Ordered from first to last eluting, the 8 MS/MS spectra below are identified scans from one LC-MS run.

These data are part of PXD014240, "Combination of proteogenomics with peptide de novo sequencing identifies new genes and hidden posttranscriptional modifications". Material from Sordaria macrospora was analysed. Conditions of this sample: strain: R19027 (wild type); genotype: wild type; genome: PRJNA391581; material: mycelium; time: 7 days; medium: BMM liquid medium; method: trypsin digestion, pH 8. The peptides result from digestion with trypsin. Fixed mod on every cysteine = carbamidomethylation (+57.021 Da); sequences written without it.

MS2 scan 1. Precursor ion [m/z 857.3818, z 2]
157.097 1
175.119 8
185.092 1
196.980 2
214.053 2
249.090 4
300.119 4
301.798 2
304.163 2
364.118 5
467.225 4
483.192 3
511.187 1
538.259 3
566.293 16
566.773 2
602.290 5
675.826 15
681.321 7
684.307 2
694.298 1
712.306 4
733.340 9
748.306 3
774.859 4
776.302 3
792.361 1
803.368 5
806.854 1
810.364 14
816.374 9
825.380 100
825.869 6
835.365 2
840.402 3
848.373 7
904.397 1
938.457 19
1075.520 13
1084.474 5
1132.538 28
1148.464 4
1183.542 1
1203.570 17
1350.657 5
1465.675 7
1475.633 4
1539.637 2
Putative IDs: {"TM(+15.99)DFAGHKEDVYER": "very strong, 99%"}
Precursor mass error: +1.5 ppm; Explained intensity: 89%; Neutral mass: 1712.749 Da
Ions assigned:
175.119 y1
304.163 y2
467.225 y3
566.293 y4
681.321 y5
810.364 y6
938.457 y7
1075.520 y8
538.259 y8 2+
1132.538 y9
566.773 y9 2+
1203.570 y10
602.290 y10 2+
675.826 y11 2+
1465.675 y12
733.340 y12 2+
806.854 y13 2+
249.090 b2
364.118 b3
511.187 b4
776.302 b7
904.397 b8
1148.464 b10
1539.637 b13
774.859 y13-CH4SO 2+
185.092 b2-CH4SO
300.119 b3-CH4SO
712.306 b7-CH4SO
840.402 b8-CH4SO
1084.474 b10-CH4SO
1183.542 b11-CH4SO
483.192 a4
748.306 a7
825.380 p-CH4SO 2+
848.373 p-H2O 2+

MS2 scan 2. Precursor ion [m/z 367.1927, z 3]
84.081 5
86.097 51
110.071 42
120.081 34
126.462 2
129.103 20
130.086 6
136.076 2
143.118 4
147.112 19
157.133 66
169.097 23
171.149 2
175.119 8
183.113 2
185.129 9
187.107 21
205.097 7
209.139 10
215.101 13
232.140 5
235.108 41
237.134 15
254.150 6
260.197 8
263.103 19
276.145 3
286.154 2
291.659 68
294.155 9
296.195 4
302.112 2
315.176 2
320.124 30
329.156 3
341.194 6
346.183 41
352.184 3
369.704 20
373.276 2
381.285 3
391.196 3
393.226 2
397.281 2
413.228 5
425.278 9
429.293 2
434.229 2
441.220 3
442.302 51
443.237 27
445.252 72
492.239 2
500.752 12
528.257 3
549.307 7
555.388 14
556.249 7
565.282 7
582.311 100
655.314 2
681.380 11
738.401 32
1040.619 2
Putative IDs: {"VDFGVHVNGR": "very strong, 99%"}
Precursor mass error: -0.7 ppm; Explained intensity: 65%; Neutral mass: 1098.556 Da
Ions assigned:
175.119 y1
232.140 y2
346.183 y3
445.252 y4
582.311 y5
291.659 y5 2+
681.380 y6
341.194 y6 2+
738.401 y7
369.704 y7 2+
443.237 y8 2+
500.752 y9 2+
215.101 b2
655.314 b6
329.156 y3-NH3
565.282 y5-NH3
492.239 y9-NH3 2+
187.107 a2
205.097 int. FG
209.139 int. VH-CO
235.108 int. DF-CO
237.134 int. VH
263.103 int. DF
294.155 int. GVH
320.124 int. DFG
393.226 int. GVHV
110.071 immonium H
120.081 immonium F

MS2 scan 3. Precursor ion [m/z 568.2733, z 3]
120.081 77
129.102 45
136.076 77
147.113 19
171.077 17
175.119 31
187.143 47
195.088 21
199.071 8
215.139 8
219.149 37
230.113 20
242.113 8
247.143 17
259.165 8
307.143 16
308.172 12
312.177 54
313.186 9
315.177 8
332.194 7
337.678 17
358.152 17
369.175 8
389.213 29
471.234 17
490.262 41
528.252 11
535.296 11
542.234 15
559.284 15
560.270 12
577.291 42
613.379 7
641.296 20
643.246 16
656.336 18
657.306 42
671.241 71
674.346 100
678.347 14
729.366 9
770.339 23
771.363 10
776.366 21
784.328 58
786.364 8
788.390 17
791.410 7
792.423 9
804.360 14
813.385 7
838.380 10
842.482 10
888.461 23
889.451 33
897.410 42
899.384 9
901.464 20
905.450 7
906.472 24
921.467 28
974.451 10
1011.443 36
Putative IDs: {"ESDYGHLLNPSTGGQK": "very strong, 99%"}
Precursor mass error: +1.3 ppm; Explained intensity: 48%; Neutral mass: 1701.798 Da
Ions assigned:
147.113 y1
332.194 y3
389.213 y4
490.262 y5
577.291 y6
674.346 y7
337.678 y7 2+
788.390 y8
901.464 y9
129.102 y1-H2O
559.284 y6-H2O
560.270 y6-NH3
656.336 y7-H2O
771.363 y8-NH3
199.071 b2-H2O
671.241 b6-H2O
784.328 b7-H2O
897.410 b8-H2O
1011.443 b9-H2O
770.339 b15-NH3 2+
308.172 int. GHL
136.076 immonium Y
Looks chimeric with: HGYIGEFEEVDDHR, charge 3, m/z 568.25; its peaks: y1 175.119, b2 195.088, y2 312.177, b3 358.152, b4 471.234, b5 528.252, y4 542.234, y5 641.296, y7 899.384

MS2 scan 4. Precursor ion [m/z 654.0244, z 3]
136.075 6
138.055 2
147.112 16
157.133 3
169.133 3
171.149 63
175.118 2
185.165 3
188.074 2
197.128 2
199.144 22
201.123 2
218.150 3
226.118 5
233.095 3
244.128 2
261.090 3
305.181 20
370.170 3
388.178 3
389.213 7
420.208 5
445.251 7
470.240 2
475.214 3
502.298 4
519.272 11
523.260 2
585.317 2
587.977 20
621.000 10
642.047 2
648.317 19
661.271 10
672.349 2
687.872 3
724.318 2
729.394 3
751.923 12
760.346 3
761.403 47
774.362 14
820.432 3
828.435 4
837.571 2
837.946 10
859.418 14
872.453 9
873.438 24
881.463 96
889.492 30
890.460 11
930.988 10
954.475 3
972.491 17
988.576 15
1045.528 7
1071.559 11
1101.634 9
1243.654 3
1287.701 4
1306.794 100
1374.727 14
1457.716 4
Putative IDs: {"VVSGDKSGEIVKLEVDSAK": "very strong, 99%"}
Precursor mass error: -0.5 ppm; Explained intensity: 67%; Neutral mass: 1959.051 Da
Ions assigned:
147.112 y1
218.150 y2
305.181 y3
420.208 y4
519.272 y5
648.317 y6
761.403 y7
889.492 y8
445.251 y8 2+
988.576 y9
1101.634 y10
1287.701 y12
1374.727 y13
687.872 y13 2+
751.923 y14 2+
837.946 y16 2+
881.463 y17 2+
587.977 y17 3+
930.988 y18 2+
621.000 y18 3+
199.144 b2
859.418 b9
972.491 b10
1071.559 b11
828.435 b16 2+
201.123 y2-NH3
872.453 y17-H2O 2+
954.475 b10-H2O
171.149 a2
244.128 int. DK

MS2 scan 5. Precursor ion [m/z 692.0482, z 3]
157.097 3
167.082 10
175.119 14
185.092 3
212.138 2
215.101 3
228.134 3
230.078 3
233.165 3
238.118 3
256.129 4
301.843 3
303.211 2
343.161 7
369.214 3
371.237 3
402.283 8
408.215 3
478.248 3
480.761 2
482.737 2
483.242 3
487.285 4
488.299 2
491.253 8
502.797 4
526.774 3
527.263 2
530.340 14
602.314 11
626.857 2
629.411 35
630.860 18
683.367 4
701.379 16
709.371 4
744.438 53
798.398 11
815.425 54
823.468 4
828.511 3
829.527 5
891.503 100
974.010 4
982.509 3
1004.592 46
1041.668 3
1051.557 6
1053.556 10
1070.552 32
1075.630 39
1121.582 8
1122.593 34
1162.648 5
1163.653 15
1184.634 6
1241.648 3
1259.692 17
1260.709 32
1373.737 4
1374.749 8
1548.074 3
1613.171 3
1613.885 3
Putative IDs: {"KTTGVDVNPSALFDVQVKR": "very strong, 99%"}
Precursor mass error: +0.4 ppm; Explained intensity: 72%; Neutral mass: 2073.123 Da
Ions assigned:
175.119 y1
303.211 y2
402.283 y3
530.340 y4
629.411 y5
744.438 y6
891.503 y7
1004.592 y8
502.797 y8 2+
1075.630 y9
1162.648 y10
1259.692 y11
1373.737 y12
487.285 b5
602.314 b6
701.379 b7
815.425 b8
408.215 b8 2+
1070.552 b11
212.138 b2-H2O
157.097 b3-H2O 2+
683.367 b7-H2O
798.398 b8-NH3
491.253 b10-H2O 2+
526.774 b11-H2O 2+
527.263 b11-NH3 2+
167.082 int. PS-H2O
185.092 int. PS
215.101 int. VD
228.134 int. VQ
238.118 int. PSA-H2O
256.129 int. PSA
343.161 int. DVQ
369.214 int. PSAL

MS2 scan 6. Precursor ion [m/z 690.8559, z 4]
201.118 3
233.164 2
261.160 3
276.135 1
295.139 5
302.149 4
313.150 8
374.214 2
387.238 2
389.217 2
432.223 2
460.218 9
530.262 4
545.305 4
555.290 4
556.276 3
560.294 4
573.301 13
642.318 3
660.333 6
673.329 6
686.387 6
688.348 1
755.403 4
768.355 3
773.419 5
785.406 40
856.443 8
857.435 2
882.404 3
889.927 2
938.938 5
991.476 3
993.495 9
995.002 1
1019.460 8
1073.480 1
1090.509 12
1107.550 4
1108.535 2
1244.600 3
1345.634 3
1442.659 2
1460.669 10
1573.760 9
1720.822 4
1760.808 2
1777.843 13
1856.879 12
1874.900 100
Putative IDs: {"LSPSQFLIPGFIDTHNHAPQWAQR": "very strong, 99%"}
Precursor mass error: +0.5 ppm; Explained intensity: 87%; Neutral mass: 2759.394 Da
Ions assigned:
374.214 y3
560.294 y4
688.348 y5
785.406 y6
856.443 y7
993.495 y8
1107.550 y9
1244.600 y10
1345.634 y11
673.329 y11 2+
1460.669 y12
1573.760 y13
1720.822 y14
1777.843 y15
1874.900 y16
660.333 b6
773.419 b7
1090.509 y9-NH3
1442.659 y12-H2O
1760.808 y15-NH3
1856.879 y16-H2O
642.318 b6-H2O
755.403 b7-H2O
233.164 int. FL-CO
261.160 int. FL
276.135 int. QF
295.139 int. PSQ-H2O
302.149 int. PGF
313.150 int. PSQ
389.217 int. QFL
460.218 int. PSQF
530.262 int. PGFID
573.301 int. PSQFL
686.387 int. PSQFLI

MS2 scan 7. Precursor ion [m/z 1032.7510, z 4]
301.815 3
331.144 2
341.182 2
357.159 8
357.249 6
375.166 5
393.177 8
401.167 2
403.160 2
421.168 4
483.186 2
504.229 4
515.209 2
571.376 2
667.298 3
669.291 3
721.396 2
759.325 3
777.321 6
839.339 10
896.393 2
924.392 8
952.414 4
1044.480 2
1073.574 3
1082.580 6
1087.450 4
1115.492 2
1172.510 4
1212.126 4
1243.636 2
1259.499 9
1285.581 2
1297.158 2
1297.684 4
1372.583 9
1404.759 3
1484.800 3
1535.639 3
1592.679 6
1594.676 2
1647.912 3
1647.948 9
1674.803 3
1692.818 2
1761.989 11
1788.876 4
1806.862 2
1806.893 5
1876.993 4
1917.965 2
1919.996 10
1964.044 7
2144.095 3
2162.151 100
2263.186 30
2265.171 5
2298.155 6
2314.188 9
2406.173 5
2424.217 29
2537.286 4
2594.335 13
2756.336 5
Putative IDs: {"EAGYPCVFYGDLYGLCTPTSDNPSPTRPTSGPVTILPK": "strong, 90%"}
Precursor mass error: +2.2 ppm; Explained intensity: 63%; Neutral mass: 4126.975 Da
Ions assigned:
357.249 y3
571.376 y5
1647.948 y16
1761.989 y17
1876.993 y18
1964.044 y19
2162.151 y21
721.396 y21 3+
2263.186 y22
1212.126 y23 2+
1297.158 y25 2+
421.168 b4
777.321 b7
924.392 b8
1087.450 b9
1259.499 b11
1372.583 b12
1535.639 b13
1592.679 b14
2144.095 y21-H2O
2406.173 y23-NH3
403.160 b4-H2O
759.325 b7-H2O
393.177 a4
896.393 a8
331.144 int. GLC
341.182 int. SGPV
357.159 int. PCV
375.166 int. LCT
401.167 int. PTSD
483.186 int. FYGD
504.229 int. PCVF
515.209 int. PTSDN

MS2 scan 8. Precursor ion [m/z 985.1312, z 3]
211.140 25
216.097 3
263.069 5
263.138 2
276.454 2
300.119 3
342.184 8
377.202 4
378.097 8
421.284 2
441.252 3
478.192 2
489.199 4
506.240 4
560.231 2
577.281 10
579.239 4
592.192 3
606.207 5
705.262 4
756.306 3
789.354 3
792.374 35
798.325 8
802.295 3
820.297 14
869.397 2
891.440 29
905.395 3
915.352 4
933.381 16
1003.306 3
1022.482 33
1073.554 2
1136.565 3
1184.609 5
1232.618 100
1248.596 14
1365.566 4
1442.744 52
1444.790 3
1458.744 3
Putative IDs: {"VDM(+15.99)DDLDITDTNFPLPLMVSQAETEK": "strong, 90%"}
Precursor mass error: +3.3 ppm; Explained intensity: 76%; Neutral mass: 2952.372 Da
Ions assigned:
377.202 y3
506.240 y4
577.281 y5
792.374 y7
891.440 y8
1022.482 y9
1232.618 y11
1442.744 y13
592.192 b5
705.262 b6
820.297 b7
933.381 b8
756.306 b7-CH4SO
802.295 b7-H2O
216.097 int. TN
263.069 int. DM(+15.99)
342.184 int. PLM
378.097 int. DM(+15.99)D
441.252 int. PLMV
478.192 int. DTNF